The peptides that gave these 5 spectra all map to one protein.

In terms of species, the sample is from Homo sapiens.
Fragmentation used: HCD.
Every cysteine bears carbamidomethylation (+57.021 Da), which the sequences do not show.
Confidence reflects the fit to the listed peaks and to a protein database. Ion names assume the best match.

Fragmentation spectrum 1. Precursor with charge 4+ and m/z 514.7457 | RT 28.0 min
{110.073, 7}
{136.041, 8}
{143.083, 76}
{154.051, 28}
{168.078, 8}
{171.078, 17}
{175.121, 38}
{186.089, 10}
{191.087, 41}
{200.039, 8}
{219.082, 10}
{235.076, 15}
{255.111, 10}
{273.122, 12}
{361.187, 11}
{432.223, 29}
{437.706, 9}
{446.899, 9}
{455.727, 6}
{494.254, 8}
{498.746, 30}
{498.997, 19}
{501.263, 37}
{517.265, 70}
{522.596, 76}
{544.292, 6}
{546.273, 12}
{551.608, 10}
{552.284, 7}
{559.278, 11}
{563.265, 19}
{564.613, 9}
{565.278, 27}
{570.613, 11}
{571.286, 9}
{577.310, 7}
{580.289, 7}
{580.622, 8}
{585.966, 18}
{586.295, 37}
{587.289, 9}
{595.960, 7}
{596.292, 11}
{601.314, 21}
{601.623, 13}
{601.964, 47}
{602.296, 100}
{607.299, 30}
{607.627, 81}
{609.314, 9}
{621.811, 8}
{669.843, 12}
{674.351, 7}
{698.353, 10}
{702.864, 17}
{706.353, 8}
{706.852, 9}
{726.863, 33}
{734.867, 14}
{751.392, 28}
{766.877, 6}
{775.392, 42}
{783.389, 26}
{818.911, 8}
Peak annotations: 517.265 -> y15+++ | 775.392 -> y15++ | 175.121 -> y1 | 726.863 -> y14++ | 498.746 -> prec-CH4SO++++ | 432.223 -> y4 | 565.278 -> y17+++ | 601.314 -> y11++ | 563.265 -> y5 | 498.997 -> prec-CH4SO++++ 13C | 171.078 -> b2-CH4SO | 235.076 -> b2 | 273.122 -> y2-NH3 | 546.273 -> y16+++ | 669.843 -> y12++ | 361.187 -> y3 | 698.353 -> y13++ | 446.899 -> y12+++ | 818.911 -> y16++ | 110.073 -> imm. H | 766.877 -> y15-NH3++ | 544.292 -> y10++
Shortlist:
  SM[Oxidation]QGSPGGHNRPGTLMAADR	very strong

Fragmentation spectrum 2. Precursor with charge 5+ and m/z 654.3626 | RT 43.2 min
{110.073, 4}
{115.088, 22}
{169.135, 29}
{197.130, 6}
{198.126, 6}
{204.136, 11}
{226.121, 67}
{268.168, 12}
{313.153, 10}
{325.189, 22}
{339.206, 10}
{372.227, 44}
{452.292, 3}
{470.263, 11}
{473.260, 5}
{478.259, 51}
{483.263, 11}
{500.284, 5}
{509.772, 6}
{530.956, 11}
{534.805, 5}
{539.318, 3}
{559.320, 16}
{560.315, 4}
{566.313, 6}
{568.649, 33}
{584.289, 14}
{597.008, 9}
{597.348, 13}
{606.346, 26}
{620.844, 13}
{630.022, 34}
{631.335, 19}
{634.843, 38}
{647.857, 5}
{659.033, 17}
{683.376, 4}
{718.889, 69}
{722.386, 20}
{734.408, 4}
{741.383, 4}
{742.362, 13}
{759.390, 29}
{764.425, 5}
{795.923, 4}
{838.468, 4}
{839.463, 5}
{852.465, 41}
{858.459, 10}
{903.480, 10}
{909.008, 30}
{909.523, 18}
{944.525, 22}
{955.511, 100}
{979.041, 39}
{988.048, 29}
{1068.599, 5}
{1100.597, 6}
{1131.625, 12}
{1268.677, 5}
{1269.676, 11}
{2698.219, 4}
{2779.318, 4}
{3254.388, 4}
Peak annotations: 955.511 -> y9 | 718.889 -> b13++ | 226.121 -> int PQ | 478.259 -> y9++ | 372.227 -> y4 | 852.465 -> b16++ | 979.041 -> b19-H2O++ | 634.843 -> b11++ | 630.022 -> b18+++ | 568.649 -> b16+++ | 909.008 -> b17++ | 988.048 -> b19++ | 759.390 -> y7 | 169.135 -> int PV-CO | 606.346 -> b17+++ | 944.525 -> b18++ | 325.189 -> int PVQ | 722.386 -> b6 | 631.335 -> y6 | 659.033 -> b19+++ | 584.289 -> int PVQMQ | 742.362 -> y7-NH3 | 1131.625 -> b10 | 268.168 -> int PGL | 530.956 -> b15+++ | 204.136 -> y2 | 483.263 -> y5-NH3 | 858.459 -> y8 | 339.206 -> int PQL | 313.153 -> int SPQ | 509.772 -> b9++ | 197.130 -> int PV | 198.126 -> int PQ-CO | 566.313 -> b10++ | 1100.597 -> b21++ | 839.463 -> y16++ | 1068.599 -> y10 | 1268.677 -> b11 | 500.284 -> y5 | 534.805 -> y10++ | 795.923 -> b15++ | 110.073 -> imm. H | 683.376 -> b12++ | 452.292 -> int PGLLA
Shortlist:
  SLRPMHPQALHPAPGLLASPQLPVQMQPAGK	very strong

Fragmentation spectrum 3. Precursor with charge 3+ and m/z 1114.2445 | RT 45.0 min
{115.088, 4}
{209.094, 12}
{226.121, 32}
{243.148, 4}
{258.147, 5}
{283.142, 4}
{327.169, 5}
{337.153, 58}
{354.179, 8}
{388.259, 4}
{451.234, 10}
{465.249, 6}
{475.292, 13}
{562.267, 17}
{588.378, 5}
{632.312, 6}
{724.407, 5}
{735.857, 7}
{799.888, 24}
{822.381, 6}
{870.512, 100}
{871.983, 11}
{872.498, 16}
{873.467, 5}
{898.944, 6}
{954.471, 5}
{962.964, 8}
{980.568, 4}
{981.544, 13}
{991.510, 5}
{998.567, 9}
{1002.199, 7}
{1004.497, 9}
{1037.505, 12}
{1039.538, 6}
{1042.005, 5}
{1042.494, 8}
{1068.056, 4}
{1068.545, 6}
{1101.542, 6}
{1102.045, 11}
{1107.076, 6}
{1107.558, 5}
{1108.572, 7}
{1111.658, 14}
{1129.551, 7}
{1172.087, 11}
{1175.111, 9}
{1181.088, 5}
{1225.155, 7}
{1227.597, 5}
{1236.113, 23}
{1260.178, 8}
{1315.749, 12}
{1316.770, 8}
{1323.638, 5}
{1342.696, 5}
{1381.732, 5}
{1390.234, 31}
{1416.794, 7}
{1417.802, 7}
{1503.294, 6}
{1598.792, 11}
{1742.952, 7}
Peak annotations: 870.512 -> y9 | 337.153 -> b3 | 226.121 -> int PQ | 1390.234 -> y26++ | 799.888 -> b14++ | 1236.113 -> b22++ | 562.267 -> b5 | 1111.658 -> y11 | 981.544 -> y10-NH3 | 475.292 -> y4 | 209.094 -> b2 | 1315.749 -> y13 | 1172.087 -> b21++ | 871.983 -> y17++ | 451.234 -> int PQPQ | 998.567 -> y10 | 1004.497 -> b18-H2O++ | 1175.111 -> y22++ | 962.964 -> b17++ | 354.179 -> int QPQ | 1260.178 -> y24++ | 1002.199 -> y28+++ | 1417.802 -> y14 13C | 1108.572 -> prec-NH3+++ | 1129.551 -> b10 | 1742.952 -> y17 | 735.857 -> b13++ | 1416.794 -> y14 | 898.944 -> b16++ | 822.381 -> b7 | 632.312 -> int PTQTGF | 258.147 -> y2-NH3 | 1323.638 -> b12 | 1227.597 -> b22-NH3++ | 327.169 -> int QPT | 1381.732 -> y26-NH3++ | 1042.005 -> b19++ | 588.378 -> y5 | 283.142 -> int QPG | 388.259 -> y3 | 980.568 -> y10-H2O
Shortlist:
  [Gln->pyro-Glu]-QPQPQPYAVHGHFQPTQTGFLQPGGALSLQK	very strong

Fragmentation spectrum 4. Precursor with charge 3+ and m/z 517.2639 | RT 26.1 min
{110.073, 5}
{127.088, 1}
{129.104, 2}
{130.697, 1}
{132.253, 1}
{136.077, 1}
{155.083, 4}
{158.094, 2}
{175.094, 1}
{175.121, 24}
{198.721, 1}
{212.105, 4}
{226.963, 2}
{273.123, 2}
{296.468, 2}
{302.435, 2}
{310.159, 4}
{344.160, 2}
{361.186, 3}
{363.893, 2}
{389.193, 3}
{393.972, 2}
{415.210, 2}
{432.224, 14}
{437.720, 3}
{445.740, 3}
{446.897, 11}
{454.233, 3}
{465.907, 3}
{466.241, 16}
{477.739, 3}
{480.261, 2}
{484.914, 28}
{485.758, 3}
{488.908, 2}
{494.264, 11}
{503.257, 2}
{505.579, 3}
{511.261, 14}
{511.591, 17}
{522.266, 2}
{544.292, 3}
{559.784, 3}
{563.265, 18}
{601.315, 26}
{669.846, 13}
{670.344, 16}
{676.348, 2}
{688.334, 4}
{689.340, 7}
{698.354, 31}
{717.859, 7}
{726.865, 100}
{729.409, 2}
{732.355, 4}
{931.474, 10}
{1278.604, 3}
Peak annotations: 726.865 -> y14++ | 698.354 -> y13++ | 484.914 -> y14+++ | 601.315 -> y11++ | 175.121 -> y1 | 563.265 -> y5 | 511.591 -> prec-NH3+++ | 466.241 -> y9++ | 670.344 -> y12++ 13C | 432.224 -> y4 | 511.261 -> prec-H2O+++ | 669.846 -> y12++ | 446.897 -> y12+++ | 494.264 -> b10++ | 931.474 -> y9 | 717.859 -> y14-H2O++ | 110.073 -> imm. H | 310.159 -> b6++ | 155.083 -> b2 | 212.105 -> b3 | 688.334 -> b14++ | 465.907 -> y13+++ | 559.784 -> b11++ | 544.292 -> y10++ | 361.186 -> y3 | 437.720 -> b9++ | 158.094 -> y1-NH3 | 676.348 -> y6 | 273.123 -> y2-NH3 | 344.160 -> y3-NH3 | 127.088 -> a2
Shortlist:
  PGGHNRPGTLMAADR	very strong

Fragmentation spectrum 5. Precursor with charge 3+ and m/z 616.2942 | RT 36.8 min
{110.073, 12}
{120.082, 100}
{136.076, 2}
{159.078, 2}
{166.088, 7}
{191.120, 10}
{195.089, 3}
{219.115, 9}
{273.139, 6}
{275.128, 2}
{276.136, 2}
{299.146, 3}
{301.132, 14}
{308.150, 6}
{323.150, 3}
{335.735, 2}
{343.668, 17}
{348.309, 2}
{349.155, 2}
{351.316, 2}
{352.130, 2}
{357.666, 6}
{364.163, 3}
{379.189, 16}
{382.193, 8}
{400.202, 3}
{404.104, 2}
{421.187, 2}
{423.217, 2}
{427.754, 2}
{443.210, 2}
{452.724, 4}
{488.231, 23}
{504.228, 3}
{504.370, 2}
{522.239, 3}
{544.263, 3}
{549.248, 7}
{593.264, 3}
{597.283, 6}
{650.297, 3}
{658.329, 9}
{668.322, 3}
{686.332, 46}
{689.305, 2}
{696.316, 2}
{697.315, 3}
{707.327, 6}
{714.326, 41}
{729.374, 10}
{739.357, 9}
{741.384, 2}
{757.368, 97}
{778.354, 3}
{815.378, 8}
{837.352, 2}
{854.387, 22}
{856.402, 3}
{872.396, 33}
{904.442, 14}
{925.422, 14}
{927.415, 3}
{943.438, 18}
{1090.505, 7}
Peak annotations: 120.082 -> imm. F | 757.368 -> b8 | 686.332 -> b7 | 714.326 -> y6 | 872.396 -> y8 | 488.231 -> y4 | 854.387 -> y8-H2O | 943.438 -> y9 | 343.668 -> b7++ | 379.189 -> b8++ | 925.422 -> y9-H2O | 301.132 -> b2 | 904.442 -> b9 | 110.073 -> imm. H | 191.120 -> int AF-CO | 729.374 -> a8 | 739.357 -> b8-H2O | 219.115 -> int AF | 382.193 -> b3-H2O | 815.378 -> y7 | 1090.505 -> y10 | 549.248 -> int PEHGQ | 166.088 -> y1 | 308.150 -> b6++ | 597.283 -> b6-H2O | 273.139 -> a2 | 357.666 -> y6++ | 452.724 -> b9++ | 299.146 -> b6-H2O++ | 544.263 -> b5 | 400.202 -> b3 | 323.150 -> int HGQ | 668.322 -> b7-H2O | 195.089 -> int HG | 364.163 -> int PEH | 276.136 -> y2-H2O | 421.187 -> int PEHG | 696.316 -> y6-H2O | 349.155 -> y6-NH3++ | 159.078 -> int SA | 136.076 -> imm. Y
Shortlist:
  HYVGSAAAFAGTPEHGQF	very strong

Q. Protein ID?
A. G protein pathway suppressor 2 (GPS2, Q13227).

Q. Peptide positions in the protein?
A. SMQGSPGGHNRPGTLMAADR (130-149), PGGHNRPGTLMAADR (135-149), HYVGSAAAFAGTPEHGQF (163-180), QPQPQPYAVHGHFQPTQTGFLQPGGALSLQK (224-254), SLRPMHPQALHPAPGLLASPQLPVQMQPAGK (270-300).

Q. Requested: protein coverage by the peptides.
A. Out of 327 residues, 100; that is 31%.